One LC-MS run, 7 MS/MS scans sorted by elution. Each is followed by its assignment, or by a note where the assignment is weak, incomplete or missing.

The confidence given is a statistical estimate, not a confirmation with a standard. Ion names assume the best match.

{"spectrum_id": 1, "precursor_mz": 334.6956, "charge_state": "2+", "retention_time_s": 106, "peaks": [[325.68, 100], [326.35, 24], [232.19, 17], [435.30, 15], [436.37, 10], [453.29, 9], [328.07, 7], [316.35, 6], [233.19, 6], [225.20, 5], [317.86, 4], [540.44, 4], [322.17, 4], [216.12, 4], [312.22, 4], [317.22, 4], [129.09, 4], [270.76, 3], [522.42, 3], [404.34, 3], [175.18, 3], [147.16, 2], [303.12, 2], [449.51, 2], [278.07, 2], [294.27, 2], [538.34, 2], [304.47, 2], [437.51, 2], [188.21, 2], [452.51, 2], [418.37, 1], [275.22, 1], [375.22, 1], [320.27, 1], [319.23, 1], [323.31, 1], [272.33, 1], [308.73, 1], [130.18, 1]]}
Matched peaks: nothing assigned
Likeliest peptide: unassigned

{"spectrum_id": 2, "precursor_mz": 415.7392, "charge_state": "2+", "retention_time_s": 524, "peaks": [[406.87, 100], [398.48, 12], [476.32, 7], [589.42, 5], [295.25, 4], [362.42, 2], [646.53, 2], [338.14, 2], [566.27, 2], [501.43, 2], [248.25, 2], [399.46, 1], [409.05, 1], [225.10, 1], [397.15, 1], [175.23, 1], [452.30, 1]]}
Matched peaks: y2 (248.25), y5^2+ (295.25), y3 (362.42), p-H2O^2+ (406.87), y4 (476.32), y5 (589.42)
Likeliest peptide: QILNNTK (probable, 90%)
Molecular formula: C35H63N11O12
Calculated monoisotopic mass: 829.4658 Da
Explained intensity: 82%
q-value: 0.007
Source protein: ATP-dependent (S)-NAD(P)H-hydrate dehydratase (A0A8W8LG65)
Organism: Magallana gigas

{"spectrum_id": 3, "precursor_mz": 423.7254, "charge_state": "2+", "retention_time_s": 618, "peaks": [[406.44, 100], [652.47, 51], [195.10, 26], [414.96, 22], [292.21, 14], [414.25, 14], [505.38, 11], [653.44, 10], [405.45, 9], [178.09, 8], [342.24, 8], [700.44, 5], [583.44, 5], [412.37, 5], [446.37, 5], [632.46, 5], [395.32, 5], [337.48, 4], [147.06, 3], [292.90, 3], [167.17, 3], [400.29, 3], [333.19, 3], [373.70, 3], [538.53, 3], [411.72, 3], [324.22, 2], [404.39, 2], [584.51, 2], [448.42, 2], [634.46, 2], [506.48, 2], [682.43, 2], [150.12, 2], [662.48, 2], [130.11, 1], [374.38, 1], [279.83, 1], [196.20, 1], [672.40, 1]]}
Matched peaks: y1 (147.06), a2 (167.17), b2-NH3 (178.09), b2 (195.10), b3-H2O (324.22), b3 (342.24), y7^2+ (395.32), y4 (404.39), p-H2O^2+ (414.96), y5 (505.38), y5 iso1 (506.48), y6 (652.47), y6 iso1 (653.44), b7-H2O (682.43), b7 (700.44)
Likeliest peptide: GHFTSGLK (probable, 90%)
Molecular formula: C38H59N11O11
Calculated monoisotopic mass: 845.4396 Da
Explained intensity: 45%
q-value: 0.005

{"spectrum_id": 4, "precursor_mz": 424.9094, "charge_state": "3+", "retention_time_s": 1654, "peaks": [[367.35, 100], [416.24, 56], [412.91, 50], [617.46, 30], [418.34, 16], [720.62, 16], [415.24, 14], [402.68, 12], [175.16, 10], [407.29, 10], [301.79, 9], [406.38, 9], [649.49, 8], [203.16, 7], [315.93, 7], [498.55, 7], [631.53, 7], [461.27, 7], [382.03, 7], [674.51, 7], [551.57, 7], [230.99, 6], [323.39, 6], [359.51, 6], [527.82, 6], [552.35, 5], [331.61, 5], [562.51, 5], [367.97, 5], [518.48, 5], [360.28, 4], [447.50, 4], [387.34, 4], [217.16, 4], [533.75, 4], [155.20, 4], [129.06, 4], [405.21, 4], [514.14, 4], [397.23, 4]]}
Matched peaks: nothing assigned
Likeliest peptide: no confident match

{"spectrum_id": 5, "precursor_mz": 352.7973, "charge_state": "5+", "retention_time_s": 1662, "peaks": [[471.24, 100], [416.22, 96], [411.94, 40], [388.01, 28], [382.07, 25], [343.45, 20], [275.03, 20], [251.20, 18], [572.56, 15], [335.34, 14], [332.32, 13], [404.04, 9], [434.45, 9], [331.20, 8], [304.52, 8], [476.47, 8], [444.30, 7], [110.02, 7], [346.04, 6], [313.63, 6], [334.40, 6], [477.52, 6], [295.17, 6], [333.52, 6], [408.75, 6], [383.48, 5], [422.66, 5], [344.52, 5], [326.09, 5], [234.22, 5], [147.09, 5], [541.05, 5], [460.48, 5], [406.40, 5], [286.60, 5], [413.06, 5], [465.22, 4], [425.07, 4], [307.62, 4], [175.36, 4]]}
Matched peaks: immonium H (110.02), y1 (147.09), y3 (331.20), b3-H2O (332.32), y10^3+ (382.07), y7^2+ (411.94), b12^3+ (434.45), y13^3+ or y8-H2O^2+ (471.24), y10^2+ (572.56)
Likeliest peptide: VIHPGLPSHPQHELAK (favoured, 70%)

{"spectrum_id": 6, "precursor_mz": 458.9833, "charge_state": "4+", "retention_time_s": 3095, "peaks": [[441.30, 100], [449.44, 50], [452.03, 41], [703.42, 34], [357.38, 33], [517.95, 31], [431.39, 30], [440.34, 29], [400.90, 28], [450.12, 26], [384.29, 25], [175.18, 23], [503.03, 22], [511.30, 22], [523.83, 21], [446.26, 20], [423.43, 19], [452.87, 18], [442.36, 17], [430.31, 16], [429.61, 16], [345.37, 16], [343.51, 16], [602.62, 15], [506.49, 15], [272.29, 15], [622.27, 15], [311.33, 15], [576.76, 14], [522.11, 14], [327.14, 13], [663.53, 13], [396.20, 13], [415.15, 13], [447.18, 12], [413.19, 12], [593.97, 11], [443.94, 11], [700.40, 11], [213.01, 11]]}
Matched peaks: nothing assigned
Likeliest peptide: not identified

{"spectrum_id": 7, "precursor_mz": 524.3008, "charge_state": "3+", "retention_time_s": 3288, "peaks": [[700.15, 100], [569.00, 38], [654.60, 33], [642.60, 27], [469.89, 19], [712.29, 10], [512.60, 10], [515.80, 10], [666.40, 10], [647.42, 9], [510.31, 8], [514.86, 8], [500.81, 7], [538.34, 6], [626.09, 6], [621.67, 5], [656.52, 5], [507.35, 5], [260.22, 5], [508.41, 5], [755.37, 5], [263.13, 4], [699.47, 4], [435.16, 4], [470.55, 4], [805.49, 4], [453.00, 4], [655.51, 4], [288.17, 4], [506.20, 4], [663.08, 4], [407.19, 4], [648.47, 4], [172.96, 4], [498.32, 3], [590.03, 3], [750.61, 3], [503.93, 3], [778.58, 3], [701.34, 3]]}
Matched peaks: b2 (172.96), b3 (288.17), b4 (435.16), y9^2+ (469.89), y10-H2O^2+ (510.31), y11^2+ (569.00), y12^2+ (642.60), b13-H2O^2+ (647.42), b13^2+ (656.52), y13^2+ (700.15), b7-H2O (712.29), y14^2+ (750.61)
Likeliest peptide: ATDFVVPGPGKLELK (favoured, 80%)

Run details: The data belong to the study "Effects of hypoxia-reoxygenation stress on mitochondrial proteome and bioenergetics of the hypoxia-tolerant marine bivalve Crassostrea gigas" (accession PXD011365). Sample from Magallana gigas. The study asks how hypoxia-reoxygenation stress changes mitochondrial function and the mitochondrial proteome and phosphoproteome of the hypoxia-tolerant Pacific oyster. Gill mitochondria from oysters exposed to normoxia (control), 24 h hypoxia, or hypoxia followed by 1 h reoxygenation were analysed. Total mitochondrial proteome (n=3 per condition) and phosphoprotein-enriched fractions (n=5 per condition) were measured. The digestion used trypsin. Fragmentation = CID. Fragment m/z values are accurate only to about 0.5.